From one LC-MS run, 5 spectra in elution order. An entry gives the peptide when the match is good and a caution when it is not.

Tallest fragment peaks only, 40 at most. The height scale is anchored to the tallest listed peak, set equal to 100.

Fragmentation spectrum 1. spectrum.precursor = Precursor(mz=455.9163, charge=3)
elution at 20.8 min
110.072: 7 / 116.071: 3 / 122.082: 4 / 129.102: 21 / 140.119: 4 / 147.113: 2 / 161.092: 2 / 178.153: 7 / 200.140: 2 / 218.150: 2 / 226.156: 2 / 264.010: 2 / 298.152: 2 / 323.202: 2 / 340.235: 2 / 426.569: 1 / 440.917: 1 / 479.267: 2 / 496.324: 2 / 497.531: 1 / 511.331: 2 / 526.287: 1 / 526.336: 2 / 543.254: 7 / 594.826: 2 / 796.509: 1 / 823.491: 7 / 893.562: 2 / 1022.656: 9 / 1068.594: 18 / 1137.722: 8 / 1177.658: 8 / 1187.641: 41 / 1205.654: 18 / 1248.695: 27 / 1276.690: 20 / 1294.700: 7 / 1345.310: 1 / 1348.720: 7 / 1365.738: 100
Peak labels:
m/z 161.092: y2 +AA
m/z 298.152: y3 +H
m/z 823.491: y7
m/z 543.254: b4
m/z 1068.594: b8
m/z 1205.654: b9 +H
m/z 1276.690: b10 +A
m/z 526.287: b8-NH3++
m/z 1187.641: b9-H2O
m/z 1177.658: a9
m/z 1248.695: a10
m/z 1365.738: p
m/z 110.072: immonium H
Sequence: REQELRQKHAA (90%)
Matched intensity: 73%; Bonds covered: 4 of 10; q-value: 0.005; Organism: Homo sapiens

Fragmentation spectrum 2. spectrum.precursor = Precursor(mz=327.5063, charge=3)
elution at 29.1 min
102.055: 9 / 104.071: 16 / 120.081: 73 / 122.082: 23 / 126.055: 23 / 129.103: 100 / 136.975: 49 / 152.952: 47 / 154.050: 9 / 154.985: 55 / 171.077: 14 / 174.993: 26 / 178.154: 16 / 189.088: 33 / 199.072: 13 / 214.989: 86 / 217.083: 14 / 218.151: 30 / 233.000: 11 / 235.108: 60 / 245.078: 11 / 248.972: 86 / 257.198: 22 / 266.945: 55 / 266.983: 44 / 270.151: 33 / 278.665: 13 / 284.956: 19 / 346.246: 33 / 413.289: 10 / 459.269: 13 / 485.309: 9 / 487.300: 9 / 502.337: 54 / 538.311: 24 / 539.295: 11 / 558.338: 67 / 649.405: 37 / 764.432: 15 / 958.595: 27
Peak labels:
m/z 218.151: y2 +KA
m/z 346.246: y3 +K
m/z 502.337: y5 +GV
m/z 649.405: y6 +F
m/z 764.432: y7 +D
m/z 217.083: b2 +SE
m/z 485.309: y5-NH3
m/z 199.072: b2-H2O
m/z 189.088: a2
m/z 413.289: internal GVKK
m/z 102.055: immonium E
m/z 120.081: immonium F
Sequence: SEDFGVKKA (99%)
Matched intensity: 25%; Bonds covered: 5 of 8; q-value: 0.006; Organism: Homo sapiens

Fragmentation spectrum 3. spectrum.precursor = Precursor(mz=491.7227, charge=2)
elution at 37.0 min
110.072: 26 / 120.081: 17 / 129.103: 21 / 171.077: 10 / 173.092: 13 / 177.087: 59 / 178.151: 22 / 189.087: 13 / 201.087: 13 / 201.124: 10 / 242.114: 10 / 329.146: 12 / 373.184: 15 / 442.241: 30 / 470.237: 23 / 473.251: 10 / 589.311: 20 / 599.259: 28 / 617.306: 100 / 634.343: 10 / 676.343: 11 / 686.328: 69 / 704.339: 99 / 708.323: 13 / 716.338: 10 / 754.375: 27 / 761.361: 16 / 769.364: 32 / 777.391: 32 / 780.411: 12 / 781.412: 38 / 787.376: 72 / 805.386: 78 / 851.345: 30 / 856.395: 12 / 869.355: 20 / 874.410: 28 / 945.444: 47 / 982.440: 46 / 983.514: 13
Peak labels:
m/z 716.338: y6
m/z 599.259: b5
m/z 851.345: b7 +HD
m/z 982.440: p
m/z 110.072: immonium H
m/z 120.081: immonium F
Sequence: HEFNAHDL (90%)
Matched intensity: 13%; Bonds covered: 3 of 7; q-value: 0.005; Organism: Homo sapiens
Apparently also in the isolation window: RESPFSTSA, charge 2, m/z 491.24; its peaks: y2 177.087, b3 373.184, b4 470.237, b5 617.306, b6 704.339, b7 805.386

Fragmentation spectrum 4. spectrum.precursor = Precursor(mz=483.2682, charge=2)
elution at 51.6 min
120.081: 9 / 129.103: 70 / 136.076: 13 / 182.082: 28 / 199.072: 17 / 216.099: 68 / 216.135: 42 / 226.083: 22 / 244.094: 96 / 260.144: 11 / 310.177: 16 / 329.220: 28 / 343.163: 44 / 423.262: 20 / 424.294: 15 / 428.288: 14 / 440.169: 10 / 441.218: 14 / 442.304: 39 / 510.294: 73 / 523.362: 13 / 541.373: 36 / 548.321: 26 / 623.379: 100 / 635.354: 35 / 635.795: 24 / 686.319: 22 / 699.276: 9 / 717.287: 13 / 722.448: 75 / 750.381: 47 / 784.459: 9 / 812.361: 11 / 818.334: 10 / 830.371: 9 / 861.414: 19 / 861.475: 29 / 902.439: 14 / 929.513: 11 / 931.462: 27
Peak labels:
m/z 182.082: y1 +Y
m/z 423.262: y3 +KL
m/z 510.294: y4 +S
m/z 623.379: y5 +I
m/z 722.448: y6 +V
m/z 244.094: b2 +NE
m/z 343.163: b3 +V
m/z 784.459: b7
m/z 226.083: b2-H2O
m/z 216.099: a2
m/z 216.135: internal SK
m/z 329.220: internal ISK
m/z 428.288: internal VISK
m/z 442.304: internal ISKL
m/z 136.076: immonium Y
Sequence: NEVISKLY (99%)
Matched intensity: 56%; Bonds covered: 5 of 7; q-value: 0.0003; Organism: Homo sapiens

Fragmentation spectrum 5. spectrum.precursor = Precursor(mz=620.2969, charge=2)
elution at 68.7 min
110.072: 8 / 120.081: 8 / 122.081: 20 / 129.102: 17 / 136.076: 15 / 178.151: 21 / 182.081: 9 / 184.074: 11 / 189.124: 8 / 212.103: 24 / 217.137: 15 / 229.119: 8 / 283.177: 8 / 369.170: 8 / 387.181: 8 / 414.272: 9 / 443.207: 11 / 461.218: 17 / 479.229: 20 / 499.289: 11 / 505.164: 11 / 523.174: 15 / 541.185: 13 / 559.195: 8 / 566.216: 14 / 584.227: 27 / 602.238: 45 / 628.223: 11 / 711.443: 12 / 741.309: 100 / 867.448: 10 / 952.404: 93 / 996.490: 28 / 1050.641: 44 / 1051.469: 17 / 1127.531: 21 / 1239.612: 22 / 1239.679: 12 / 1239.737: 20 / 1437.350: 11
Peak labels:
m/z 189.124: y2 +GL
m/z 499.289: y5 +PNV
m/z 628.223: b5
m/z 741.309: b6 +L
m/z 952.404: b8 +PN
m/z 1051.469: b9 +V
m/z 110.072: immonium H
Sequence: HM[Oxidation]MPDLPNVGL (50%) or HMM[Oxidation]PDLPNVGL (40%)
Same sequence; the site is what is uncertain.
Organism: Homo sapiens

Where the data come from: Sample source (organism): Homo sapiens. Recorded for this sample: strain: HCT116; material: colon cancer cells. No protease was added before measurement. Measurements were performed with Orbitrap Fusion Lumos as the instrument.